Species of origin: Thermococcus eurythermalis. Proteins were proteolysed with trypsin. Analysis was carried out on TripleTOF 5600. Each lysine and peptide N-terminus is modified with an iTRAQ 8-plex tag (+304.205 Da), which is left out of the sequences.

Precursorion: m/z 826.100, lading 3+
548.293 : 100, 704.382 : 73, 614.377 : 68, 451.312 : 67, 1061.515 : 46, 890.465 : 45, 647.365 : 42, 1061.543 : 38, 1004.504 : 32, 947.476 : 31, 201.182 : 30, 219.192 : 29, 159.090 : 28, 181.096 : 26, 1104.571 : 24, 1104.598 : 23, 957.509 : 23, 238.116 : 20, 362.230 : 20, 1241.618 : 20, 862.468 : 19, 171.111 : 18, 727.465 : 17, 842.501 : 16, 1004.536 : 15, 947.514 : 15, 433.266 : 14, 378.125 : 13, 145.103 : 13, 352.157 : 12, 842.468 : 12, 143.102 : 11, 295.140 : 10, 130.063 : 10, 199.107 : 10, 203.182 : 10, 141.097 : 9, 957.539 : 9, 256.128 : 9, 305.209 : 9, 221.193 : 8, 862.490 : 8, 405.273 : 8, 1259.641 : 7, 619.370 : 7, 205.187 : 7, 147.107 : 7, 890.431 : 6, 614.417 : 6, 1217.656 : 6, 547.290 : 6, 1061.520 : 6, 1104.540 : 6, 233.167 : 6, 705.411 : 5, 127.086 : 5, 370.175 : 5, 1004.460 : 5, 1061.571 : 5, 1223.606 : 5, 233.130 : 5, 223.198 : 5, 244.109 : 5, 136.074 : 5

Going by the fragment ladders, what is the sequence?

The precursor has m/z 826.100 and charge 3+, which gives a neutral mass of 2475.278 Da.

y ions in order from the C-terminus, measured from water plus a proton (19.018):
y1 451.312: +432.294 = K(+304.21)
y2 614.377: +163.065 = Y
y3 727.465: +113.088 = L/I
y4 842.501: +115.036 = D
y5 957.509: +115.008 = D
y7 1217.656: +260.147 = possibly F + L/I (order not shown)
From the final y ion to the whole peptide (MH+): 1258.63 = a gap, left open

b series | from N-terminus | start H+ (1.007):
b1 362.230: +361.223 = G with the terminal +304.21
b2 433.266: +71.036 = A
b3 548.293: +115.027 = D
b4 647.365: +99.072 = V
b5 704.382: +57.017 = G
b6 890.465: +186.083 = W
b7 947.476: +57.011 = G
b8 1004.504: +57.028 = G
b9 1061.543: +57.039 = G
b11 1259.641: +198.098 = possibly P + T (order not shown)

That gives GADVGWGGG<gap 198.098><gap 260.147>DDLYK; these steps do not settle the rest. Each L may be isoleucine.

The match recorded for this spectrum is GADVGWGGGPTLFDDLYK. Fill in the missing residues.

198.098: PT, 198.100 by calculation
260.147: LF, 260.152 by calculation
The peptide's calculated mass is 2475.290 Da.

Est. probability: 0.99
Peak annotations: 136.07 immonium Y | 159.09 immonium W | 171.11 int. PT-CO | 181.10 int. PT-H2O | 199.11 int. PT | 238.12 int. GPT-H2O | 244.11 int. GW | 256.13 int. GPT | 305.21 cleaved tag | 362.23 b1 | 378.13 int. FDD | 405.27 a2 | 433.27 b2 | 451.31 y1 | 548.29 b3 | 614.38 y2 | 619.37 a4 | 647.37 b4 | 704.38 b5 | 727.47 y3 | 842.50 y4 | 862.47 a6 | 890.47 b6 | 947.48 b7 | 957.51 y5 | 1004.50 b8 | 1061.54 b9 | 1104.60 y6 | 1217.66 y7 | 1241.62 b11-H2O | 1259.64 b11